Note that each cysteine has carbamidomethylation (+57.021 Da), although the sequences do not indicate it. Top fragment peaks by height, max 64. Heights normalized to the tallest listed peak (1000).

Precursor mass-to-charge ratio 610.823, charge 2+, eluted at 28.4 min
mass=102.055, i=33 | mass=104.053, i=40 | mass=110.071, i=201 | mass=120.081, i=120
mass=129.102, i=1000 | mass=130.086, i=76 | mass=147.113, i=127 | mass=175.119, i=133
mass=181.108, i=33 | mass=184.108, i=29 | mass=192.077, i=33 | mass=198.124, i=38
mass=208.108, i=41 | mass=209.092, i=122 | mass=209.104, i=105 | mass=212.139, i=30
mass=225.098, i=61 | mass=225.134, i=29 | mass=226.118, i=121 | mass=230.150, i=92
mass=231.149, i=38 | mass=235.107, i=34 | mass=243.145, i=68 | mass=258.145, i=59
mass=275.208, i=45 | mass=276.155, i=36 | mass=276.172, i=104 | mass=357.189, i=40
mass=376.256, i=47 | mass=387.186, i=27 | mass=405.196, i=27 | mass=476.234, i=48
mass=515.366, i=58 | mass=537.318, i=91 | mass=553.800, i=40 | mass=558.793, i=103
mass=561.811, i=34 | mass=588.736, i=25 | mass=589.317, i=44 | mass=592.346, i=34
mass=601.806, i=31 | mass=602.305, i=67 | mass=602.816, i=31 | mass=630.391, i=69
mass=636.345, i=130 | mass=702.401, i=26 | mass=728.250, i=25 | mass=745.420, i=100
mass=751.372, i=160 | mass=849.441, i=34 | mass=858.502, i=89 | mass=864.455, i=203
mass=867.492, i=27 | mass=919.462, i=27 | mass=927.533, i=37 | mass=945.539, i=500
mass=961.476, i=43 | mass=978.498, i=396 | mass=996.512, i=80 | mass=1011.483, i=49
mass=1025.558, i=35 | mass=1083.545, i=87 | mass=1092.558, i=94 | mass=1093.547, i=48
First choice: NKNIDNFLSR
P(correct): 0.99
Next best: nothing close
Mods: none; Theoretical neutral mass: 1219.6309 Da; Intensity explained: 26%; Protein match: Rho-associated protein kinase 1 (ROCK1, Q13464); Residues: 49-58; Measured neutral mass: 1219.631 Da
Fragment matches: {"y8": 978.498, "y7": 864.455, "y6": 751.372, "y1": 175.119, "y5": 636.345, "b2-17": 226.118, "immonium F": 120.081, "b2": 243.145, "prec-17^2": 602.305, "y8-17": 961.476, "y9^2": 553.800, "b3": 357.189, "b2-18": 225.134}

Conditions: The sample derives from Homo sapiens. Sample conditions: material: right atrium biopsy; clinical group: mitral valve regurgitation; fraction: 4. Digest: trypsin. Fragmentation: HCD; instrument: Q Exactive.